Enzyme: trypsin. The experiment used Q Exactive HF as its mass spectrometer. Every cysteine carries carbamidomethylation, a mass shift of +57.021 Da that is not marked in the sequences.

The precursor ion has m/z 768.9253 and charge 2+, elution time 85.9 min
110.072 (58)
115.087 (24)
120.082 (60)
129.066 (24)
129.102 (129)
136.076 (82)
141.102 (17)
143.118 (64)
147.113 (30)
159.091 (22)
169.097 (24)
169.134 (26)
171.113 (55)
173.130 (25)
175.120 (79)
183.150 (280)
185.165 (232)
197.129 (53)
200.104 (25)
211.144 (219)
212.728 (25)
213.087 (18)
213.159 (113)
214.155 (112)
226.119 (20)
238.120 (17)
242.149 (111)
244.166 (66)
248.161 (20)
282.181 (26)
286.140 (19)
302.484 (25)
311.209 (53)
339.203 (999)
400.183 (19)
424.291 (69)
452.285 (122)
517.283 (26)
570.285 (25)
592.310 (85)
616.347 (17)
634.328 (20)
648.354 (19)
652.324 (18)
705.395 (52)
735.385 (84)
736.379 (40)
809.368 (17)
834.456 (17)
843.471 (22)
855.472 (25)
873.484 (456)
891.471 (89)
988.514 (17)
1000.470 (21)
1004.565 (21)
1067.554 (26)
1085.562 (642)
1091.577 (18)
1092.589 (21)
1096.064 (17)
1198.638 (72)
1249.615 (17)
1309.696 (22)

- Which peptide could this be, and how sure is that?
  PLQIPDPALGTWTK (confident)

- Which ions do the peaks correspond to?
  339.203: b(3)
1085.562: y(10)
873.484: y(8)
183.150: a(2)
211.144: b(2)
129.102: y(1)-H2O
452.285: b(4)
214.155: LQ-CO internal
242.149: LQ internal
592.310: y(5)
1198.638: y(11)
424.291: a(4)
143.118: LG-CO internal
171.113: LG internal
311.209: a(3)
705.395: y(6)
147.113: y(1)
282.181: PAL internal
517.283: y(4)-H2O
1067.554: y(10)-H2O
855.472: y(8)-H2O
169.097: PA internal
159.091: imm W
248.161: y(2)
213.087: PD internal
988.514: y(9)
141.102: PA-CO internal
Probable co-eluting peptide: LVASDNDREIVSLGVSMTALGR (3+, m/z 768.41): y(1) 175.120, b(2) 213.159, y(6) 648.354, y(7) 735.385, y(8) 834.456, y(9) 891.471, b(9) 1000.470